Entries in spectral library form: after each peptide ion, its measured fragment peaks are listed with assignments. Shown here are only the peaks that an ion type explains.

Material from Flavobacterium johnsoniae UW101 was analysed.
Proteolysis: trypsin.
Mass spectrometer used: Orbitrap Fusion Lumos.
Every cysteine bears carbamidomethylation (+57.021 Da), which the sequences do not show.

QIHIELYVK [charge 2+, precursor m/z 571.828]
110.070 = 60 imm H
129.101 = 66 y1-H2O
130.085 = 66 y1-NH3
136.074 = 64 imm Y
147.112 = 100 y1
214.154 = 62 a2
215.138 = 9 internal IE-CO
223.154 = 24 internal IH-CO
224.138 = 30 b2-H2O
228.169 = 7 y2-H2O
242.149 = 8 b2
243.133 = 15 internal IE
246.180 = 55 y2
251.149 = 38 internal IH
356.216 = 14 internal IEL
358.706 = 15 b6-H2O(2+)
361.196 = 28 b3-H2O
362.180 = 80 b3-NH3
379.207 = 25 b3
380.191 = 10 internal HIE
406.195 = 18 internal ELY
409.242 = 23 y3
451.259 = 58 y7(2+)
474.280 = 11 b4-H2O
475.264 = 21 b4-NH3
492.289 = 11 b4
493.275 = 34 internal IHIE
522.326 = 26 y4
562.824 = 41 p-H2O(2+)
563.320 = 49 p-NH3(2+)
603.322 = 32 b5-H2O
604.307 = 71 b5-NH3
621.332 = 18 b5
651.368 = 36 y5
716.405 = 46 b6-H2O
717.392 = 86 b6-NH3
734.415 = 31 b6
764.451 = 61 y6
879.467 = 32 b7-H2O
880.460 = 33 b7-NH3
897.477 = 21 b7
901.509 = 73 y7
978.538 = 8 b8-H2O
Match confidence: 0.99

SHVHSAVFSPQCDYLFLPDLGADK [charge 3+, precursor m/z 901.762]
185.091 = 4 internal SP
198.122 = 6 internal PQ-CO
213.086 = 14 internal PD
225.097 = 19 b2
226.117 = 32 internal PQ
233.163 = 6 internal LF-CO
261.158 = 5 internal LF
262.138 = 10 y2
276.063 = 9 internal CD
277.153 = 4 internal YL
296.134 = 4 internal HSA
324.165 = 15 b3
326.169 = 11 internal LPD
333.175 = 6 y3
357.175 = 7 internal DLGA
359.682 = 4 b7(2+)
383.190 = 6 internal PDLG
386.147 = 5 internal PQC
390.196 = 24 y4
395.201 = 9 internal VHSA
433.226 = 4 a4
439.126 = 9 internal CDY
454.227 = 7 internal PDLGA
461.223 = 12 b4
467.728 = 6 b9-H2O(2+)
476.732 = 5 b9(2+)
501.173 = 34 internal PQCD
503.279 = 38 y5
530.244 = 5 b5-H2O
548.255 = 10 b5
569.253 = 19 internal PDLGAD
591.296 = 6 a6
601.281 = 19 b6-H2O
618.306 = 10 y6
619.292 = 25 b6
690.365 = 8 a7
697.349 = 9 y7-H2O
700.348 = 7 b7-H2O
715.358 = 100 y7
718.359 = 40 b7
726.815 = 7 b13(2+)
808.346 = 5 b14(2+)
828.441 = 29 y8
837.427 = 5 a8
847.416 = 5 b8-H2O
865.426 = 26 b8
934.447 = 32 b9-H2O
952.457 = 27 b9
975.508 = 34 y9
1088.590 = 16 y10
1177.570 = 9 b11
1251.650 = 5 y11
1452.620 = 4 b13
Match confidence: 0.99

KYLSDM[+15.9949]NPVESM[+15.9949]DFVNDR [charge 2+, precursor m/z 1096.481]
175.118 = 28 y1
264.168 = 11 a2
274.153 = 12 b2-H2O
290.144 = 11 y2
387.159 = 10 y3-NH3
387.237 = 17 b3-H2O
404.187 = 21 y3
405.248 = 24 b3
503.254 = 16 y4
607.304 = 16 b5
650.322 = 80 y5
765.343 = 13 y6
804.384 = 18 b7-CH4SO
935.416 = 47 y8-CH4SO
999.411 = 13 y8
1128.462 = 10 y9
1163.523 = 13 y10-CH4SO
1260.577 = 100 y11-CH4SO
1324.573 = 40 y11
1374.618 = 23 y12-CH4SO
1521.649 = 11 y13-CH4SO
Match confidence: 0.99